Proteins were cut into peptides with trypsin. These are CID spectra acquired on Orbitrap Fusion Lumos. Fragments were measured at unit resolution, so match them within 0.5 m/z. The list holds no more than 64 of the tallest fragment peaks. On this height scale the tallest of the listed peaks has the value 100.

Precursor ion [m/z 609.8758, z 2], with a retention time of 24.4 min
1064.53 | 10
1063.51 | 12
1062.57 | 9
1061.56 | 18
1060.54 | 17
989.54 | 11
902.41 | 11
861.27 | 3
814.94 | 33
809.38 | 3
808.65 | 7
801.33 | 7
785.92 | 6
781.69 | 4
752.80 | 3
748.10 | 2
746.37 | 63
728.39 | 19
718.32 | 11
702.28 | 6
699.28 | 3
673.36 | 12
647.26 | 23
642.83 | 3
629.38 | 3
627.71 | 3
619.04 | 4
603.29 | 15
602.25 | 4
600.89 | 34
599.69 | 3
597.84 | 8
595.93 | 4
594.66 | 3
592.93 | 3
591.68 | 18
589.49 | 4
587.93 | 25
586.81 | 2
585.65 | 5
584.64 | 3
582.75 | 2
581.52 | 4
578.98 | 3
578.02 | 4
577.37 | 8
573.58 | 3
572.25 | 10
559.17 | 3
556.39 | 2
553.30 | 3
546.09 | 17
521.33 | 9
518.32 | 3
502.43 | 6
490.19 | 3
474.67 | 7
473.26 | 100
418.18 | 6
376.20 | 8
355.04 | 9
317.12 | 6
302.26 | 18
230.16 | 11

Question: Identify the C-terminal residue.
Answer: K (lysine).

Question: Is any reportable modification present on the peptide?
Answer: Yes. The peptide carries the following: a TMT 6/10/11-plex tag on the N-terminus and a TMT 6/10/11-plex tag on K7.

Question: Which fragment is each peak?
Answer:
ion	m/z
y2	473.26
b5	746.37
p-H2O++	600.89
b4	647.26
b5-H2O	728.39
b3	546.09
y4	673.36
y6	902.41
a5	718.32
y3	572.25
y1	376.20
y5	801.33
b1	317.12
b2	418.18
b4-H2O	629.38
a3	518.32

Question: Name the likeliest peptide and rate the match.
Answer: (tmt)-STQTVPK(tmt)
Match probability: 0.99

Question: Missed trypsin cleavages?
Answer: Missed sites: 0.